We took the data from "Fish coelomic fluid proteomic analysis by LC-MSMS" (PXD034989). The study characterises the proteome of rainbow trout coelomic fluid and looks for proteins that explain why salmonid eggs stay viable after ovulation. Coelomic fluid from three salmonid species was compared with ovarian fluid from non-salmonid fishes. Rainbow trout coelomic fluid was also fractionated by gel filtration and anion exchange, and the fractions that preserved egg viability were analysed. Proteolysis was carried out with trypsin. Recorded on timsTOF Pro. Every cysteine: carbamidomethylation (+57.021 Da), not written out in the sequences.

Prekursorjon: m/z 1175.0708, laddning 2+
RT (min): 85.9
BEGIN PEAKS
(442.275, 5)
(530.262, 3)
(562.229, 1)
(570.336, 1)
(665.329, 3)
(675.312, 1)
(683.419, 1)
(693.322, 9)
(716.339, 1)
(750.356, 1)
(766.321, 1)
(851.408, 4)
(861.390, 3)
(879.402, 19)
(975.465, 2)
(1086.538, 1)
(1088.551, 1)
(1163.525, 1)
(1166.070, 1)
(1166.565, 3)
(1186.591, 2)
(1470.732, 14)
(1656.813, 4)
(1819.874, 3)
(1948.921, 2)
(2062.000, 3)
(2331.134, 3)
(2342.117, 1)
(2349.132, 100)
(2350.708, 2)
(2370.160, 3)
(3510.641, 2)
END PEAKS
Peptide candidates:
  TWIEYWPTSVECNIQGPIR: 0.99
Mods: only the fixed ones
Chemical formula: C107H157N27O31S
Monoisotopic mass: 2348.1260 Da
Precursor error: +0.5 ppm
Matched intensity: 90%
Matched peaks:
- prec, 2349.132
- b6, 879.402
- y13, 1470.732
- b5, 693.322
- y4, 442.275
- a6, 851.408
- y14, 1656.813
- y17, 2062.000
- prec-NH3²⁺, 1166.565
- b4, 530.262
- y15, 1819.874
- a5, 665.329
- b6-H2O, 861.390
- y16, 1948.921
- y5, 570.336
- prec-H2O²⁺, 1166.070
- y6, 683.419
- y9, 1086.538
- b5-H2O, 675.312